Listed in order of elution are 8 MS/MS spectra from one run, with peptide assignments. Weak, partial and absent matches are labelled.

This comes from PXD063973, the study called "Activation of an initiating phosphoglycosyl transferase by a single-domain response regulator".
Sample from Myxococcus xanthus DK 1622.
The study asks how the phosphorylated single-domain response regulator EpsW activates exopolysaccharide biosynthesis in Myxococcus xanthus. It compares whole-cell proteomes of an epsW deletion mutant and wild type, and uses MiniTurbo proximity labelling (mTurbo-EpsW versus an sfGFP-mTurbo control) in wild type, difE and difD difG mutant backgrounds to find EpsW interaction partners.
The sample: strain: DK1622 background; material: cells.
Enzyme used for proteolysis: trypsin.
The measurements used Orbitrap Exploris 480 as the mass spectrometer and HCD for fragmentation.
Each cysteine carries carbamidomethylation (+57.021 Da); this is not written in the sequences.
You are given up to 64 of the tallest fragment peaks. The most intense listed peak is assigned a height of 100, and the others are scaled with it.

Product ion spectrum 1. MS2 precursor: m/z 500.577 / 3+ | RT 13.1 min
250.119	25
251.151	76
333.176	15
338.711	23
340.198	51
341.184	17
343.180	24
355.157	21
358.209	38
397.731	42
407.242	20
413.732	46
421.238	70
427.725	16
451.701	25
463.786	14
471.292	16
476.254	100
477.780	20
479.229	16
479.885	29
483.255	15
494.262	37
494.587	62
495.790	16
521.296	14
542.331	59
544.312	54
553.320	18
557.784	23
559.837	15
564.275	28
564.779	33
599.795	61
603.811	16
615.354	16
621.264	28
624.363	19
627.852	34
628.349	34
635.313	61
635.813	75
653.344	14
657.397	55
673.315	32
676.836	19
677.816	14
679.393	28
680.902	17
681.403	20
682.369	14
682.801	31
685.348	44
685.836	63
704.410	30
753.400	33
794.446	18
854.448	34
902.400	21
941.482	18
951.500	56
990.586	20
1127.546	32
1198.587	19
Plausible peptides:
1. AAENYPTAEQHLR	0.90
Modified residues: none | Molecular formula: C64H98N20O22 | Theoretical neutral mass: 1498.7165 Da | Observed mass: 1498.709 Da
Fragment annotation:
476.254  y8(2+)
951.500  y8
854.448  y7
753.400  y6
557.784  y9(2+)
553.320  y4
427.725  y7(2+)
333.176  y5-NH3(2+)
682.369  y5

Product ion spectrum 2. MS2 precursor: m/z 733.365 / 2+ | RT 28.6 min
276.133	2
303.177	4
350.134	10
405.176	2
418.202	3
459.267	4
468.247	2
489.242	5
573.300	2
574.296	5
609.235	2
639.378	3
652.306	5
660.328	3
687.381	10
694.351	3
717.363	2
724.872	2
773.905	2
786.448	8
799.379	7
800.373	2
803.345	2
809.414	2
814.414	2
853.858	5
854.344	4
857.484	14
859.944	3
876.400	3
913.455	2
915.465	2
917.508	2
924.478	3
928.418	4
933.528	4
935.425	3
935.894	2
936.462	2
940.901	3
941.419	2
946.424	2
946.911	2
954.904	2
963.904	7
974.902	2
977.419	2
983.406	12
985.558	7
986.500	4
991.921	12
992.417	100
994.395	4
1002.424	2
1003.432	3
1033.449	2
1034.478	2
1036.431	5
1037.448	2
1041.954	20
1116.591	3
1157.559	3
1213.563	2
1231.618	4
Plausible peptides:
1. YADMQAVIDAVNR	0.90
Modified residues: none | Molecular formula: C62H100N18O21S | Theoretical neutral mass: 1464.7031 Da | Observed mass: 1464.715 Da
Fragment annotation:
857.484  y8
687.381  y6
350.134  b3
786.448  y7
985.558  y9
574.296  y5
1231.618  y11
459.267  y4
1116.591  y10
609.235  b5

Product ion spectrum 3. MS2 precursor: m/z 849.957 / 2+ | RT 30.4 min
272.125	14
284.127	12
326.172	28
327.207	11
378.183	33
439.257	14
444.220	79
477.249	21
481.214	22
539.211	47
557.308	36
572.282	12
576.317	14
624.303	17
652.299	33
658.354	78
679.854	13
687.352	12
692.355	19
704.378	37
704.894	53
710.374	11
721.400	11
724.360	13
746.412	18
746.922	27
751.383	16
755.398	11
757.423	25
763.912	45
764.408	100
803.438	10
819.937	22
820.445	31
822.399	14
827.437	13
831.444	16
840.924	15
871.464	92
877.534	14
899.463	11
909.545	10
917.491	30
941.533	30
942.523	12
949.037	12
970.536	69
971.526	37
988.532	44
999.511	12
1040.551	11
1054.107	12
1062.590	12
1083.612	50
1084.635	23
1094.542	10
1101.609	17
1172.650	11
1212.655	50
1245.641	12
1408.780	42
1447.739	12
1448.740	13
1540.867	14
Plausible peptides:
1. TSTPVELVNVTLPDGR via the M+1 peak	0.99
Modified residues: none | Molecular formula: C73H124N20O26 | Theoretical neutral mass: 1696.8996 Da | Observed mass: 1697.899 Da (M+1 peak)
Fragment annotation:
871.464  y8
444.220  y4
658.354  y6
970.536  y9
704.894  y13(2+)
1212.655  y11
1083.612  y10
1408.780  y13
557.308  y5
326.172  PVE internal
757.423  y7
477.249  y9-NH3(2+)
746.412  y14-H2O(2+)
439.257  PVEL internal
272.125  b3-H2O
1448.740  b14-H2O
827.437  b8
1040.551  b10
710.374  b7-H2O

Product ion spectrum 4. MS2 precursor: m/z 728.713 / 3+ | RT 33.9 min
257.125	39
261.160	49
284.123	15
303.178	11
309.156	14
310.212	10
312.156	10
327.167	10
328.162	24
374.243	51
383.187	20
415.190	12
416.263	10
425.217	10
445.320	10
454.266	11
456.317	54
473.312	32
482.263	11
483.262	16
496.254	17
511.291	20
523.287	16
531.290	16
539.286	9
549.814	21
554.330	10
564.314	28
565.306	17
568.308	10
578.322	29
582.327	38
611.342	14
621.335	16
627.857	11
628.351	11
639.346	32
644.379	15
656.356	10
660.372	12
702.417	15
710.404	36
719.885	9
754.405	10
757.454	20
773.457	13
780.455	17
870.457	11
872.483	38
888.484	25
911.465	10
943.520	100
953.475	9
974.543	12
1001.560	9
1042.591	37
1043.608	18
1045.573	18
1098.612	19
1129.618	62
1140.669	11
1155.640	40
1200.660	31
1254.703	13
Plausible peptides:
1. LFLVTQGSQAADGAAGPTAIAGAP	0.90
Modified residues: none | Molecular formula: C96H154N26O32 | Theoretical neutral mass: 2183.1222 Da | Observed mass: 2183.117 Da
Fragment annotation:
374.243  b3
261.160  b2
582.327  y7-H2O
473.312  b4
1045.573  b10
702.417  b6
445.320  a4
754.405  y9

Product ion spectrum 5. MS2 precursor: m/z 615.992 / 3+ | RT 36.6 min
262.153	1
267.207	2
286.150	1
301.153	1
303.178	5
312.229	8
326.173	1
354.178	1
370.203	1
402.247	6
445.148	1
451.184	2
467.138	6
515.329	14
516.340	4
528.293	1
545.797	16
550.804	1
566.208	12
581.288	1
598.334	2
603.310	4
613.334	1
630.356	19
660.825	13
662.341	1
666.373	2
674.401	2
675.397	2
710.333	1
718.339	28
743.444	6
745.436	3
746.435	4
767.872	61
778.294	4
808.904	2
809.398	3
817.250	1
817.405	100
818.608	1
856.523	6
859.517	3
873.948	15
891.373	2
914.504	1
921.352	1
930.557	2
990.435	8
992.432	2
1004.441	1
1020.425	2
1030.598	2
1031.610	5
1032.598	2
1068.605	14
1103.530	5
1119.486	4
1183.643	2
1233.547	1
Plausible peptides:
1. VLVVDDDPDLLDLVQR and a sodium ion in place of a proton (+21.982 Da), position not fixed by the fragments	0.90
Observed mass: 1844.954 Da
Fragment annotation:
817.405  y14(2+)
767.872  y13(2+)
718.339  y12(2+)
630.356  y5
545.797  y9(2+)
873.948  y15(2+)
515.329  y4
660.825  y11(2+)
990.435  b9
312.229  b3
402.247  y3
743.444  y6
856.523  y7
1103.530  b10
303.178  y2
603.310  y10(2+)
286.150  y2-NH3
613.334  y5-NH3

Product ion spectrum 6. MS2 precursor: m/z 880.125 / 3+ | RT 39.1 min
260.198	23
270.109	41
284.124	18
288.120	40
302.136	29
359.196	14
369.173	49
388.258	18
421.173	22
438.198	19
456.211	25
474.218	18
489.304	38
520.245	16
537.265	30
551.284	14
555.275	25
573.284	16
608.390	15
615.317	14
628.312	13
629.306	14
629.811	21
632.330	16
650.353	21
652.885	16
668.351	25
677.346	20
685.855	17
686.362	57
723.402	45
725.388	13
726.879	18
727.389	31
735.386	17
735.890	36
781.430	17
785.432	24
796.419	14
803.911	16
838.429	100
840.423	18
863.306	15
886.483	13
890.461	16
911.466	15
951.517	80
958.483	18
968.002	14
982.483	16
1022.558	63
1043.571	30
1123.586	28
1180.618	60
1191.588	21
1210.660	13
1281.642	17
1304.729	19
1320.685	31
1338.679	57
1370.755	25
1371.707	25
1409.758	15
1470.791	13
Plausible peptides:
1. GETVSVLLDVTNAGTGTALDSFTQIK via the M+1 peak	0.90
2. GETVSVLLDVTN[Deamidated]AGTGTALDSFTQIK	0.05
A deamidated peptide is hard to tell from a heavier isotope of the unmodified one.
Modified residues: none | Molecular formula: C114H189N29O42 | Theoretical neutral mass: 2636.3545 Da | Observed mass: 2637.353 Da (M+1 peak)
Fragment annotation for the leading candidate:
838.429  y7
951.517  y8
1022.558  y9
1180.618  y11
1338.679  y13
686.362  b7
369.173  b4-H2O
723.402  y6
270.109  b3-H2O
288.120  b3
489.304  y4
1320.685  y13-H2O
1123.586  y10
456.211  b5-H2O
668.351  b7-H2O
555.275  b6-H2O
260.198  y2
388.258  y3
474.218  b5
803.911  y16-H2O(2+)
573.284  b6
632.330  y12-H2O(2+)
968.002  y19-NH3(2+)

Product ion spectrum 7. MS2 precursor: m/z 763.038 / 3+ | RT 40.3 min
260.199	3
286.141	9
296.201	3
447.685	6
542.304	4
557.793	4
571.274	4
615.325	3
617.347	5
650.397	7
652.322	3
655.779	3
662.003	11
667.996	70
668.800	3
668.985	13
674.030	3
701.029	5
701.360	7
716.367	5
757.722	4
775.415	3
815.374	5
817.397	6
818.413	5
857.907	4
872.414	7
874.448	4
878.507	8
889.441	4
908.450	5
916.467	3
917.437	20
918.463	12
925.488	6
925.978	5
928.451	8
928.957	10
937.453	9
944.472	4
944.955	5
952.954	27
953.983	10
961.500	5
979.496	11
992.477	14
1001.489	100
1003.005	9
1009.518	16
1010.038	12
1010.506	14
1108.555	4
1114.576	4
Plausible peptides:
1. ADVPASLSDVTSEVDIYNLLK with a calcium ion in place of two protons (+37.947 Da) (unlocalised)	0.40
2. something else	0.60
Observed mass: 2286.092 Da
Fragment annotation:
1001.489  y18(2+)
667.996  y18(3+)
952.954  y17(2+)
917.437  y16(2+)
992.477  y18-H2O(2+)
286.141  b3
937.453  b10-H2O
878.507  y7
650.397  y5
817.397  y14(2+)
716.367  y12(2+)
908.450  y16-H2O(2+)
571.274  PASLSD internal
944.472  y17-NH3(2+)
1108.555  y20(2+)
260.199  y2

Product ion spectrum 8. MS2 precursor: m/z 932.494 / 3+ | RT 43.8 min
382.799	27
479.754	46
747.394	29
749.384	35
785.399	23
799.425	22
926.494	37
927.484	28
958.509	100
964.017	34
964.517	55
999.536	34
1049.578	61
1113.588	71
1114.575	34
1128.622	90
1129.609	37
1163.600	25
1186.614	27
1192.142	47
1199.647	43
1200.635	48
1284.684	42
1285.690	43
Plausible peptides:
1. QVDAGVEVAPAPILDVAGLPNDLMAAVK with a sodium ion in place of a proton (+21.982 Da); the site is not settled	0.40
2. something else	0.60
Observed mass: 2794.460 Da
Fragment annotation:
958.509  y9
1128.622  y11
1113.588  y22(2+)
964.517  y19(2+) isotope
479.754  y9(2+)
1199.647  y12
1284.684  y26(2+)
926.494  parent-H2O(3+)
999.536  y20(2+)
964.017  y19(2+)
747.394  y7